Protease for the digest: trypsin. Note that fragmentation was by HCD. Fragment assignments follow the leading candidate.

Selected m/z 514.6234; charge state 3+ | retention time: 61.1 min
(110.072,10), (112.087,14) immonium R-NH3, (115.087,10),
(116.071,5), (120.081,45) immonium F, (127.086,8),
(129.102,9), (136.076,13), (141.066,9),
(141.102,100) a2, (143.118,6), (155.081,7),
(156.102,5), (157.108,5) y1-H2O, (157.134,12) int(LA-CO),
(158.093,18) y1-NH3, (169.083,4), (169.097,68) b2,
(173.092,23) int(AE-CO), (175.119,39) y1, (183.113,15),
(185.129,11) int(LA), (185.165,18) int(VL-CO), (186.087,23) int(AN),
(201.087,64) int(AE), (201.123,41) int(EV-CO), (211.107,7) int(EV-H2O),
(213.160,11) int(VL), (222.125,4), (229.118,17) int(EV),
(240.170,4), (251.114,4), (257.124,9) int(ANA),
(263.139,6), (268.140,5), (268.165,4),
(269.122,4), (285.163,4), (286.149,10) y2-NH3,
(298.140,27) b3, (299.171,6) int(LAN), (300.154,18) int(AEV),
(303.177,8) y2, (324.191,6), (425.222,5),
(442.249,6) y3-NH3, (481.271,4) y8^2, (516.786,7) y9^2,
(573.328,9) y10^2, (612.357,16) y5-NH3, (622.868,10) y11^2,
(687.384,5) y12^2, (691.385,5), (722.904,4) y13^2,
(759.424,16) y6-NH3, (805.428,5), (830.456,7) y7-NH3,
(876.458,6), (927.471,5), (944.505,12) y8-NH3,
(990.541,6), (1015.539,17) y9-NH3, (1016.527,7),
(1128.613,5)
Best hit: PAEVLANAFGLRQR [0.99]
Chemical formula: C68H112N22O19
Explained intensity: 79%
Backbone bonds with an ion: 8 of 13
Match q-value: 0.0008
Neutral mass: 1540.848 Da
Termini: one end was not made by the enzyme